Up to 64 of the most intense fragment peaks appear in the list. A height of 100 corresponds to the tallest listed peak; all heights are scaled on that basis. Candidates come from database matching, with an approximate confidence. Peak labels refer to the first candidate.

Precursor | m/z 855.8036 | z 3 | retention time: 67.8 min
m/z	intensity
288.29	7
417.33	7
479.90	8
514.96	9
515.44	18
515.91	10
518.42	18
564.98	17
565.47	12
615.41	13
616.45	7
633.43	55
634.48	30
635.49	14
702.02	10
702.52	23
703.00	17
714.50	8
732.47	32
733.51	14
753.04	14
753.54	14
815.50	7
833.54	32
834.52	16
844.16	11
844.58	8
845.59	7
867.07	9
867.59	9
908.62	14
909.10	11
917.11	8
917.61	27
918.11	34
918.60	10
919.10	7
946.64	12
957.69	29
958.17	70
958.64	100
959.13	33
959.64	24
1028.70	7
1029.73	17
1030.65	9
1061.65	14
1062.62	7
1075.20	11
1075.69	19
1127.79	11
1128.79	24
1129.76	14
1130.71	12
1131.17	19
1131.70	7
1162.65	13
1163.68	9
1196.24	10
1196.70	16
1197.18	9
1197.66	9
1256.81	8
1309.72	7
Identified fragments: 288.29 = y2; 417.33 = y3; 518.42 = y4; 615.41 = y5-H2O; 633.43 = y5; 702.52 = b10++; 732.47 = y6 or b4; 753.04 = b11++; 815.50 = y7-H2O; 833.54 = y7; 834.52 = y7 isotope; 845.59 = b5; 867.07 = b13++; 908.62 = b14-H2O++ or y16-H2O++; 917.61 = y16++ or b14++; 946.64 = y8; 958.17 = b15-H2O++; 958.64 = b6; 1029.73 = b7; 1061.65 = y9; 1062.62 = y9 isotope; 1075.20 = b17++; 1128.79 = b8; 1129.76 = b8 isotope; 1162.65 = y10; 1163.68 = y10 isotope; 1196.24 = b19++; 1256.81 = b9; 1309.72 = y11
Sequence: [TMT6plex]-YLQ[Deamidated]PLLAVQFTN[Deamidated]LTVDTEIR - 75%; or [TMT6plex]-YLQPLLAVQ[Deamidated]FTN[Deamidated]LTVDTEIR - 10%
Observed mass: 2564.389 Da

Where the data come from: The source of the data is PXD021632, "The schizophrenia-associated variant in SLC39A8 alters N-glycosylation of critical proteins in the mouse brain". Conditions of this sample: organism: Mus musculus; material: cerebral cortex; time: adult; extract: N-glycopeptides (HILIC and multi-lectin enrichment, PNGase F deglycosylated); fraction: 11. Proteins were cut into peptides with trypsin. The measurements used Orbitrap Fusion Lumos as the mass spectrometer and CID for fragmentation. Fragment m/z values are accurate only to about 0.5.